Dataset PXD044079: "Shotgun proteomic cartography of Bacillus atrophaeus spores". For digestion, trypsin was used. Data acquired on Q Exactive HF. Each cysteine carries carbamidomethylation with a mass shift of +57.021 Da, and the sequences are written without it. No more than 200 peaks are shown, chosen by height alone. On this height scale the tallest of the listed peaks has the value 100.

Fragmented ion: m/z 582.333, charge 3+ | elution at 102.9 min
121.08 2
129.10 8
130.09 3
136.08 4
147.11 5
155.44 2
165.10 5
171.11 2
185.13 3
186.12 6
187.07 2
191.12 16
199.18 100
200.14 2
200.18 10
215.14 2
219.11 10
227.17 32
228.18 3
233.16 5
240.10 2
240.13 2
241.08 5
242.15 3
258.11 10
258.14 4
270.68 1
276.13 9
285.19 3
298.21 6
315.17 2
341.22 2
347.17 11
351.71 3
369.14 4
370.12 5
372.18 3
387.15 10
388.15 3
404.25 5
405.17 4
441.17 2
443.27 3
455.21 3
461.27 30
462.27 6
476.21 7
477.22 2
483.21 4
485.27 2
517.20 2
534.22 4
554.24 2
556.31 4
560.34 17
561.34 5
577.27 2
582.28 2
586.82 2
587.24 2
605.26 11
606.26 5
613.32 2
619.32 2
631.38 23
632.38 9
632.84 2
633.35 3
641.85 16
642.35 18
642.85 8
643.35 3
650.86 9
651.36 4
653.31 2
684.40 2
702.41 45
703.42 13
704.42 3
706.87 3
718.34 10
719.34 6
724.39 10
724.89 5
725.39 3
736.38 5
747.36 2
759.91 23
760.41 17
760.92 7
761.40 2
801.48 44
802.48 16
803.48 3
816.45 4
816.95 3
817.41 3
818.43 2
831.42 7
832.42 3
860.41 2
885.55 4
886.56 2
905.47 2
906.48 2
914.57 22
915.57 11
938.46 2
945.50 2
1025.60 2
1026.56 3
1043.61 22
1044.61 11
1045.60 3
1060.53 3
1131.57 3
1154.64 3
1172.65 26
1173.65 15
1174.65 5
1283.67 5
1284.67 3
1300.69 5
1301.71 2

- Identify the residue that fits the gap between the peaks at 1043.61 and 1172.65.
  A gap of 129.04 fits glutamate (E), residue mass 129.04.

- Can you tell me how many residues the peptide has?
  16 residues in total.

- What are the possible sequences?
  #1 LIAFQEEIVAAVGKEK (0.99)

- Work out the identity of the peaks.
  147.11 (y1) | 404.25 (y3) | 461.27 (y4) | 560.34 (y5) | 631.38 (y6) | 702.41 (y7) | 351.71 (y7++) | 801.48 (y8) | 914.57 (y9) | 1043.61 (y10) | 1172.65 (y11) | 586.82 (y11++) | 1300.69 (y12) | 650.86 (y12++) | 724.39 (y13++) | 759.91 (y14++) | 816.45 (y15++) | 227.17 (b2) | 298.21 (b3) | 831.42 (b7) | 129.10 (y1-H2O) | 130.09 (y1-NH3) | 258.14 (y2-H2O) | 684.40 (y7-H2O) | 1025.60 (y10-H2O) | 1154.64 (y11-H2O) | 1283.67 (y12-NH3) | 641.85 (y12-H2O++) | 642.35 (y12-NH3++) | 556.31 (b5-NH3) | 1026.56 (b9-NH3) | 199.18 (a2) | 171.11 (int(VA)) | 185.13 (int(IA)) | 186.12 (int(GK)) | 191.12 (int(AF-CO)) | 219.11 (int(AF)) | 240.10 (int(QE-H2O)) | 242.15 (int(VAA)) | 258.11 (int(QE)) | 285.19 (int(VGK)) | 315.17 (int(GKE)) | 341.22 (int(VAAV)) | 347.17 (int(AFQ)) | 369.14 (int(QEE-H2O)) | 387.15 (int(QEE)) | 405.17 (int(FQE)) | 476.21 (int(AFQE)) | 534.22 (int(FQEE)) | 200.18 (a2 isotope) | 228.18 (b2 isotope) | 462.27 (y4 isotope) | 477.22 (int(AFQE) isotope) | 561.34 (y5 isotope) | 632.38 (y6 isotope) | 642.85 (y12-NH3++ isotope) | 643.35 (y12-NH3++ 2nd isotope) | 651.36 (y12++ isotope) | 703.42 (y7 isotope) | 704.42 (y7 2nd isotope) | 724.89 (y13++ isotope) | 725.39 (y13++ 2nd isotope) | 760.41 (y14++ isotope) | 760.92 (y14++ 2nd isotope) | 802.48 (y8 isotope) | 803.48 (y8 2nd isotope) | 816.95 (y15++ isotope) | 915.57 (y9 isotope) | 1044.61 (y10 isotope) | 1045.60 (y10 2nd isotope) | 1173.65 (y11 isotope) | 1174.65 (y11 2nd isotope) | 1284.67 (y12-NH3 isotope)

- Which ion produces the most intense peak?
  mz=199.18; ion=a2; description=the first 2 residues (LI), charge 1+, minus CO

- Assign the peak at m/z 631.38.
  m/z 631.38 is assigned as y6, that is, the last 6 residues (AVGKEK), charge 1+.

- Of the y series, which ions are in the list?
  y1, y3, y4, y5, y6, y7, y8, y9, y10, y11, y12, y13, y14 and y15.